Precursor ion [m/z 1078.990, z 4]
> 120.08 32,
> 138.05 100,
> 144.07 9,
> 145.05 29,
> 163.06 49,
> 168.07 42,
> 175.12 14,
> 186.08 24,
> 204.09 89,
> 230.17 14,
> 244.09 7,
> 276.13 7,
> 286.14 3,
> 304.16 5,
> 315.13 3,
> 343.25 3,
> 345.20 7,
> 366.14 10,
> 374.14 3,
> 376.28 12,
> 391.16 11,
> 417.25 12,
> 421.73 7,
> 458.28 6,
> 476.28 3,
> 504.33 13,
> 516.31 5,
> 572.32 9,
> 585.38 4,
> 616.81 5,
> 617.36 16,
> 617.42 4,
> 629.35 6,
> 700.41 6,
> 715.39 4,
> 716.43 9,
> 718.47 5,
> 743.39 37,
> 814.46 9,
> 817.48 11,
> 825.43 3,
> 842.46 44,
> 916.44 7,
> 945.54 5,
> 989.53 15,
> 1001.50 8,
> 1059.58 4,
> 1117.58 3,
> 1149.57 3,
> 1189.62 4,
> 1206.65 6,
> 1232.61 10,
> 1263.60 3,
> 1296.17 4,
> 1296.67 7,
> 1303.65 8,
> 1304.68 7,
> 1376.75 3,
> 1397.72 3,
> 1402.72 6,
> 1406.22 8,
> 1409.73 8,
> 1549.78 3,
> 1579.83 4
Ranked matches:
  (tmt)-DLNGNVFQDAVFN(HexNAc2Hex8)QTVTVIER with an M+2 precursor (very likely)
Share of listed intensity explained: 77%; Bonds covered: 20 of 20; From protein: Translocon-associated protein subunit alpha (SSR1, P43307); Residues: 179-199; Observed mass: 4311.931 Da (M+2 peak); Order not fixed by the main ion series: none
Assignments: y1 = 175.12 | y2 = 304.16 | y3 = 417.25 | y4 = 516.31 | y5 = 617.36 | y6 = 716.43 | y7 = 817.48 | y8 = 945.54 | y9 = 1059.58 | y10 = 1206.65 | y12 = 1376.75 | b1 = 345.20 | b2 = 458.28 | b3 = 572.32 | b4 = 629.35 | b5 = 743.39 | b6 = 842.46 | b7 = 989.53 | b8 = 1117.58 | b9 = 1232.61 | b10 = 1303.65 | b11 = 1402.72 | b12 = 1549.78 | y10-NH3 = 1189.62 | b6-NH3 = 825.43 | a5 = 715.39 | a6 = 814.46 | HexNAc fragment = 138.05 | HexNAc fragment = 144.07 | HexNAc-2H2O = 168.07 | HexNAc-H2O = 186.08 | HexNAc = 204.09 | HexHexNAc = 366.14 | Y0²⁺ = 1304.68 | Y1²⁺ = 1406.22 | int(QD) = 244.09 | int(FQ) = 276.13 | int(DAV) = 286.14 | int(QDA) = 315.13 | int(FQD) = 391.16 | immonium F = 120.08 | intact tag = 230.17

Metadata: The sample analysed here came from Homo sapiens. Experimental condition: run type: fraction series; material: cells; fraction: 4. The protease here was trypsin. Note that the data were acquired on Q Exactive HF with HCD fragmentation.